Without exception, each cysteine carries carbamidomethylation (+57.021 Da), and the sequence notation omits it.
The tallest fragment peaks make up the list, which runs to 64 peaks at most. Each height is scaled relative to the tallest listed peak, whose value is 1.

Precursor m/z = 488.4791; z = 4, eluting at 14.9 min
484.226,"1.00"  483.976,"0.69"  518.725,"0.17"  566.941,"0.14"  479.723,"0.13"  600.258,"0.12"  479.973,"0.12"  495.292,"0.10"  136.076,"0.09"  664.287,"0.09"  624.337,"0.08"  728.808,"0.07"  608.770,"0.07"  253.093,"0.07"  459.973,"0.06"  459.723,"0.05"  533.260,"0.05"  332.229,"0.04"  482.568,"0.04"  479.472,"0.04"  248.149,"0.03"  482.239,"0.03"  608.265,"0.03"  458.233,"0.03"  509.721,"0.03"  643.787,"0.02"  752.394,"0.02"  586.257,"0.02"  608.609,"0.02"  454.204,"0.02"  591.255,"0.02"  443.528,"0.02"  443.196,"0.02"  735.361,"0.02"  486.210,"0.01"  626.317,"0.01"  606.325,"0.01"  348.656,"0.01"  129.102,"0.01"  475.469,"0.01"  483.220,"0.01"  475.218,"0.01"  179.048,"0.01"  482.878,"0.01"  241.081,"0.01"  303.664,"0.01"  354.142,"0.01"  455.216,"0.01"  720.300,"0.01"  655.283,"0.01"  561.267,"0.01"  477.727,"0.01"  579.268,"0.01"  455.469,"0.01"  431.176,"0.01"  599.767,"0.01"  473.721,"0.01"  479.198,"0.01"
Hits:
#1 DHTGREPNEYQEYGKK (99%)
Monoisotopic mass: 1949.8868 Da
Observed mass: 1949.887 Da
Annotated peaks:
484.226,"1.00"[p-NH3++++]  483.976,"0.69"[p-H2O++++]  518.725,"0.17"[b9++]  566.941,"0.14"[y14+++]  479.723,"0.13"[unassigned]  600.258,"0.12"[b10++]  479.973,"0.12"[unassigned]  495.292,"0.10"[y4+]  136.076,"0.09"[imm. Y]  664.287,"0.09"[b11++]  624.337,"0.08"[y5+]  728.808,"0.07"[b12++]  608.770,"0.07"[unassigned]  253.093,"0.07"[b2+]  459.973,"0.06"[y15++++ isotope]  459.723,"0.05"[y15++++]  533.260,"0.05"[y13+++]  332.229,"0.04"[y3+]  482.568,"0.04"[unassigned]  479.472,"0.04"[unassigned]  248.149,"0.03"[y4++]  482.239,"0.03"[unassigned]  608.265,"0.03"[unassigned]  458.233,"0.03"[y7++]  509.721,"0.03"[b9-H2O++]  643.787,"0.02"[unassigned]  752.394,"0.02"[y6+]  586.257,"0.02"[unassigned]  608.609,"0.02"[unassigned]  454.204,"0.02"[b8++]  591.255,"0.02"[b10-H2O++]  443.528,"0.02"[b11+++ isotope]  443.196,"0.02"[b11+++]  735.361,"0.02"[y6-NH3+]  486.210,"0.01"[b12+++]  626.317,"0.01"[unassigned]  606.325,"0.01"[y5-H2O+]  348.656,"0.01"[b6++]  129.102,"0.01"[y1-H2O+]  475.469,"0.01"[unassigned]  483.220,"0.01"[unassigned]  475.218,"0.01"[unassigned]  179.048,"0.01"[unassigned]  482.878,"0.01"[unassigned]  241.081,"0.01"[unassigned]  303.664,"0.01"[y5-H2O++]  354.142,"0.01"[b3+]  455.216,"0.01"[unassigned]  720.300,"0.01"[b12-NH3++]  655.283,"0.01"[b11-H2O++]  561.267,"0.01"[unassigned]  477.727,"0.01"[unassigned]  579.268,"0.01"[unassigned]  455.469,"0.01"[unassigned]  431.176,"0.01"[unassigned]  599.767,"0.01"[unassigned]  473.721,"0.01"[unassigned]  479.198,"0.01"[unassigned]

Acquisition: Sample conditions: run type: standard. For these spectra the fragmentation method was HCD. These are synthetic peptides, not a digest.